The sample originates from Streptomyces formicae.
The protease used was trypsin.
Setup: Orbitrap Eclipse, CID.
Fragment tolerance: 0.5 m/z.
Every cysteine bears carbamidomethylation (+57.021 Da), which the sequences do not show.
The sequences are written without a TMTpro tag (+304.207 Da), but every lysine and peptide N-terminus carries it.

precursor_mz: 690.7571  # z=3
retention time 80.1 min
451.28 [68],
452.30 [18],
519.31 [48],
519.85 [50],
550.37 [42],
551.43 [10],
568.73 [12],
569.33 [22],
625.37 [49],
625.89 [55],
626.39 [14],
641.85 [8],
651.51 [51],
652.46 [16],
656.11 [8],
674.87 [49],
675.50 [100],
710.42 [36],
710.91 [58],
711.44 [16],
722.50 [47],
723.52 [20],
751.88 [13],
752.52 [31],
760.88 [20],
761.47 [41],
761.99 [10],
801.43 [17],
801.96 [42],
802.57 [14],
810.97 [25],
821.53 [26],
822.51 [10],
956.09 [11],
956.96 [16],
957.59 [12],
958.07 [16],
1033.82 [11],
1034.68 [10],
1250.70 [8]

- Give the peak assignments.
  y1 451.28
y2 550.37
y3 651.51
y4 722.50
y5 821.53
y7 1033.82
b4 752.52
b7++ 519.31
b8++ 568.73
b9++ 625.37
b10++ 674.87
b11++ 710.91
b12++ 760.88
b13++ 810.97
b12-H2O++ 751.88
y1 iso1 452.30
y2 iso1 551.43
y3 iso1 652.46
y4 iso1 723.52
y5 iso1 822.51

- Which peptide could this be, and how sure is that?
  RYAGIGDVIVATVK
Reliability: 99%

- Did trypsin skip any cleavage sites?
  1, located after R1.

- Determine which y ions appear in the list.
  y1, y2, y3, y4, y5 and y7.

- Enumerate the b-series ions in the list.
  b4, b7, b8, b9, b10, b11, b12 and b13.